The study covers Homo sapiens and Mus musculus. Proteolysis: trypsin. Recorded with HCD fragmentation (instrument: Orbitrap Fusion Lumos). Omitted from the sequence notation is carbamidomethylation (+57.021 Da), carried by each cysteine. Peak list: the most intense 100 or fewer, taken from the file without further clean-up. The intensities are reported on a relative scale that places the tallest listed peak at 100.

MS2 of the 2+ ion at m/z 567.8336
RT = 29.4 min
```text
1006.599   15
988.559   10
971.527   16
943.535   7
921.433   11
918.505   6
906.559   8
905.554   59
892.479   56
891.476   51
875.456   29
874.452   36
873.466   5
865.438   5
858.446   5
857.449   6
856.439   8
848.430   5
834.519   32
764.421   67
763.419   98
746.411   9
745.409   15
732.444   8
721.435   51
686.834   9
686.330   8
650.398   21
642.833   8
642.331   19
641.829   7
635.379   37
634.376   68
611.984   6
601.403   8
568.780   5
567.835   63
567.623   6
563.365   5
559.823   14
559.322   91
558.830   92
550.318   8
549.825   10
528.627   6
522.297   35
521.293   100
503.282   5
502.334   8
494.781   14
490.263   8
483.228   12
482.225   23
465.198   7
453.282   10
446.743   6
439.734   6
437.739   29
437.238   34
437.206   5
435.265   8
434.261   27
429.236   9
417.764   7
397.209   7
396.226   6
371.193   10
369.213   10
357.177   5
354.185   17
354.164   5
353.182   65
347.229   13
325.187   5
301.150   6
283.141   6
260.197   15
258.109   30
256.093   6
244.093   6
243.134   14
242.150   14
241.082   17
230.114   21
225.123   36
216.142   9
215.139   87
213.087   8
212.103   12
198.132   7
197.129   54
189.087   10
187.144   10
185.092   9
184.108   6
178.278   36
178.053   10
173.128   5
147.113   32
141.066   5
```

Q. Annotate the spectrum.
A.
m/z 147.113: y1 +K
m/z 260.197: y2 +L
m/z 563.365: y4 +RF
m/z 650.398: y5 +S
m/z 721.435: y6 +A
m/z 834.519: y7 +L
m/z 417.764: y7++
m/z 905.554: y8 +A
m/z 453.282: y8++
m/z 1006.599: y9 +T
m/z 230.114: b2 +QT
m/z 301.150: b3 +A
m/z 988.559: b9
m/z 494.781: b9++
m/z 212.103: b2-H2O
m/z 213.087: b2-NH3
m/z 283.141: b3-H2O
m/z 396.226: b4-H2O
m/z 397.209: b4-NH3
m/z 429.236: b8-H2O++
m/z 971.527: b9-NH3
m/z 558.830: parent-H2O++
m/z 559.322: parent-NH3++
m/z 567.835: parent++
m/z 559.823: parent-NH3++ isotope
m/z 906.559: y8 isotope

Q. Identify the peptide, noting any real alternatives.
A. QTALASRFLK, 99%
Probably mixed in: ELQELSSSIK (2+, m/z 567.31): b2 243.134, y3 347.229, b3 371.193, y4 434.261, y5 521.293, y6 634.376, y7 763.419, y8 891.476